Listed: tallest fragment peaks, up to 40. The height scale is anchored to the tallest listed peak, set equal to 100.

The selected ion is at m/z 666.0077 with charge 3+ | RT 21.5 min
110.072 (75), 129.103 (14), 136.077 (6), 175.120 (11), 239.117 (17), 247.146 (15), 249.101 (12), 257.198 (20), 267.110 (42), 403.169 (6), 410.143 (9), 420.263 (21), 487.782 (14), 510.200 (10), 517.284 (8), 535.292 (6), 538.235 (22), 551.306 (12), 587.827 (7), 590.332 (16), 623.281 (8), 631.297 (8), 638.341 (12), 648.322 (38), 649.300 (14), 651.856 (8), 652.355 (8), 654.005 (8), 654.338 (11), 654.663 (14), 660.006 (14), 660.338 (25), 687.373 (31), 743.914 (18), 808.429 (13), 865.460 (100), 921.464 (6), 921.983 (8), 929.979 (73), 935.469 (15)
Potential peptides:
#1 HENEIAQAEAATGRPFVR - 99%
Elemental formula: C85H134N28O28; Error: +4.5 ppm; Matched intensity: 66%; Cleavages seen: 9 of 17; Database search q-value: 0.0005; Observed mass: 1995.001 Da; Termini: one end was not made by the enzyme; Order taken from the database: A8-E9, A10-V17
Marked peaks: 865.46: y(16) 2+; 110.07: imm H; 929.98: y(17) 2+; 267.11: b(2); 687.37: y(13) 2+; 660.34: p-NH3 3+; 743.91: y(14) 2+; 239.12: a(2); 247.15: internal-FV; 660.01: p-H2O 3+; 487.78: y(9) 2+; 808.43: y(15) 2+; 249.10: b(2)-H2O; 175.12: y(1); 510.20: b(4); 652.36: y(12) 2+ isotope; 651.86: y(12) 2+; 623.28: b(5); 587.83: y(11) 2+; 921.46: y(17)-NH3 2+

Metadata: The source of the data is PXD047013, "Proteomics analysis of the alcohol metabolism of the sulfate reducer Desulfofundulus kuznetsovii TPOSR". Sample: Desulfofundulus sp. TPOSR. Sample conditions: strain: TPOSR (DSM 110707); genome: GCF_011393055.1; material: cells; treatment: methanol (20 mM) as electron donor; time: mid-exponential phase. The peptides result from digestion with trypsin. Spectra were recorded on Orbitrap Exploris 480 using HCD fragmentation.